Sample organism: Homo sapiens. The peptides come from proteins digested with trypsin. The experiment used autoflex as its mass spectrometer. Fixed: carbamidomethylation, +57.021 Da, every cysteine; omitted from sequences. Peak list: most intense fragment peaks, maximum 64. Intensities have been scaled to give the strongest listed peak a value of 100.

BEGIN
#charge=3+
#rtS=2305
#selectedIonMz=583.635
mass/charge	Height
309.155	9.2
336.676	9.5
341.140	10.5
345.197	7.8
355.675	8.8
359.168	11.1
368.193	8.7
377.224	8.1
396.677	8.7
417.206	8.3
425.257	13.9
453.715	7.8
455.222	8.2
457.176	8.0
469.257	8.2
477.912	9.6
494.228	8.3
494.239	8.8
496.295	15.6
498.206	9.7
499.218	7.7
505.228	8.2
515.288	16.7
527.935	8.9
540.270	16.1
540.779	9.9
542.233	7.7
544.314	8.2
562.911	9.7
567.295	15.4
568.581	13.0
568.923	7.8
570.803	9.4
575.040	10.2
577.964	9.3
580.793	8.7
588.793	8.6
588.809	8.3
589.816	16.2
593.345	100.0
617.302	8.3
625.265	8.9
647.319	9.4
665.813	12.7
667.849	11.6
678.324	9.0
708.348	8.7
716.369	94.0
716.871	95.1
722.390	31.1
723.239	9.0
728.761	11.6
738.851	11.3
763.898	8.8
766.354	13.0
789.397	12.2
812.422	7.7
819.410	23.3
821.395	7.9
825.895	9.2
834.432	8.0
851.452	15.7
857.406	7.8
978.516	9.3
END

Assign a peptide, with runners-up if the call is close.
IGFPGTPTQQEPALHR - 99%

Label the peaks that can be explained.
359.168 [int(GFPG)] | 425.257 [y3] | 455.222 [int(PTQQ)] | 477.912 [y13^3] | 496.295 [y4] | 577.964 [p-NH3^3] | 588.809 [y10^2] | 593.345 [y5] | 667.849 [y12^2] | 716.369 [y13^2] | 716.871 [y13^2 13C] | 722.390 [y6] | 978.516 [y8]